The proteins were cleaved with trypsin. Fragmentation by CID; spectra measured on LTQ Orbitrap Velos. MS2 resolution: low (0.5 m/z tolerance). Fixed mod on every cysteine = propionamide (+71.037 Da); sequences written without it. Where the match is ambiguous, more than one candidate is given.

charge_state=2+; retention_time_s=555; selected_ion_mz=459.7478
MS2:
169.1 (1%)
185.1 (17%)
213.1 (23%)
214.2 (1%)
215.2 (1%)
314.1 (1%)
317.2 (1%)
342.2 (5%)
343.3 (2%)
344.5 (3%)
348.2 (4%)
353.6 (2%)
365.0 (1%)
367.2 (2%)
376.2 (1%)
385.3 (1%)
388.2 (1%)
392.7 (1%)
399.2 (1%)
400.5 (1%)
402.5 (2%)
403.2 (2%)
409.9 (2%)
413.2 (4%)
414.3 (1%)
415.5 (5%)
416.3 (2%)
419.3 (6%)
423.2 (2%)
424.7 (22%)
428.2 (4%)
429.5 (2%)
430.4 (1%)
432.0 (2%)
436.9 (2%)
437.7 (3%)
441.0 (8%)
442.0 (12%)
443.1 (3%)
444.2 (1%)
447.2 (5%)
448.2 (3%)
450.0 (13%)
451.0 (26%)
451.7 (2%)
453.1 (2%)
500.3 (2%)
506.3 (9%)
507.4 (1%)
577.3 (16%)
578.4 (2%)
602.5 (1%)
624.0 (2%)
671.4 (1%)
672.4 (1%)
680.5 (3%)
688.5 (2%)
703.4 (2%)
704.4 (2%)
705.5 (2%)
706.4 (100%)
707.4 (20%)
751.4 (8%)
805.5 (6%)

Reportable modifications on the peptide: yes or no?
Nope.

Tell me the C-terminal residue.
K, lysine.

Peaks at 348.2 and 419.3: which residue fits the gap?
The spacing of 71.1 matches alanine (A), whose residue mass is 71.0.

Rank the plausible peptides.
* IVEASAGSGK, probability 99%

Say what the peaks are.
- 185.1: a2
- 213.1: b2
- 342.2: b3
- 348.2: y4
- 353.6: y8(2+)
- 403.2: y9(2+)
- 413.2: b4
- 414.3: b4+i
- 419.3: y5
- 451.0: precursor-H2O(2+)
- 506.3: y6
- 507.4: y6+i
- 577.3: y7
- 578.4: y7+i
- 706.4: y8
- 707.4: y8+i
- 805.5: y9